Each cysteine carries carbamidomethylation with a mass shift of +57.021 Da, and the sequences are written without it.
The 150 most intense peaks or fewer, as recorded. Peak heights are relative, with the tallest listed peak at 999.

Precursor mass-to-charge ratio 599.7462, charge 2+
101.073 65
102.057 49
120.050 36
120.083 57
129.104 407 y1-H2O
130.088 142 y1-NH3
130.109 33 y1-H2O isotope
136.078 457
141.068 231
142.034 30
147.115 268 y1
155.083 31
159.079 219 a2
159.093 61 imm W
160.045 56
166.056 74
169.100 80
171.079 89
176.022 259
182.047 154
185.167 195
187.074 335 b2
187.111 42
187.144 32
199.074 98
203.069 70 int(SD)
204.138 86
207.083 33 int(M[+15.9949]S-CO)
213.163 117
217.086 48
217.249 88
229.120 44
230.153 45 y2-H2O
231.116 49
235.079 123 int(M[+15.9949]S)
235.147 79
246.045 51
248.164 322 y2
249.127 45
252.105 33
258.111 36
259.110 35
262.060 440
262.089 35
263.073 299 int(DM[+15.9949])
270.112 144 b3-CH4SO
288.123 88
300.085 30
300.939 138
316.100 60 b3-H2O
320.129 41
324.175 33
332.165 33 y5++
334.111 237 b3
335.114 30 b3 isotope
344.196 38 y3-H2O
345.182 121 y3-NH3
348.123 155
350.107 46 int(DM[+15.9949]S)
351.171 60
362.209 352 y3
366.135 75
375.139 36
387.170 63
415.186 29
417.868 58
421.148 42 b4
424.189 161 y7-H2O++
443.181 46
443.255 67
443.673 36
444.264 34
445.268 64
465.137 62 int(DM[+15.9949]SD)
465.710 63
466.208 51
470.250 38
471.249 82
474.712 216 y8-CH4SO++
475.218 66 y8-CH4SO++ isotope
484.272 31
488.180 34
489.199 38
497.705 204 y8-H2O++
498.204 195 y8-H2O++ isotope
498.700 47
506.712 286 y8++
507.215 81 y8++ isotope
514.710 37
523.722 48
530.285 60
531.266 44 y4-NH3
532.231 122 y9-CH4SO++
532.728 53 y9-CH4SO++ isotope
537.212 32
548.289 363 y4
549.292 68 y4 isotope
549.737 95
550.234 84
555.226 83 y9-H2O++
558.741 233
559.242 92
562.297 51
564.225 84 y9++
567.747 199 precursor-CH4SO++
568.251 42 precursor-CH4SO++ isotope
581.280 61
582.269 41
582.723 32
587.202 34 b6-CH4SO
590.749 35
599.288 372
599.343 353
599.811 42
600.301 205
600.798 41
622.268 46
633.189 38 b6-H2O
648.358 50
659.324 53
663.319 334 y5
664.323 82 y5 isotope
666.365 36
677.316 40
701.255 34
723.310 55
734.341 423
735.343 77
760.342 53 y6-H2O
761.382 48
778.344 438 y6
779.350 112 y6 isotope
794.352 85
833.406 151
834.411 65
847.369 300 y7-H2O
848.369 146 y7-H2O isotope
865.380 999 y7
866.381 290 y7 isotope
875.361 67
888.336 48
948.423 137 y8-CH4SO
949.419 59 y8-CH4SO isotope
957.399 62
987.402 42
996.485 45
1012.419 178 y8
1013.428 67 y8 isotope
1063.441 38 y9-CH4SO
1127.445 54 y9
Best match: ADM[+15.9949]SDDWNTK, 0.99
Modifications: oxidation on M3
Calculated mass: 1197.4608 Da
Error: +14.2 ppm
Bonds covered: 9 of 9
Protein match: Phosphate/phosphite/phosphonate ABC transporter substrate-binding protein (RAK27_07230, A0AAW9JT57)
Measured neutral mass: 1197.478 Da
Residues whose order the peaks leave open: none

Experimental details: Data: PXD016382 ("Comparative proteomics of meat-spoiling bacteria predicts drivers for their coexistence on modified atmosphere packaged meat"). Conditions of this sample: material: bacterial cells; medium: meat simulation medium; time: exponential growth phase. The peptides result from digestion with trypsin. Instrument: Q Exactive HF-X; fragmentation: HCD.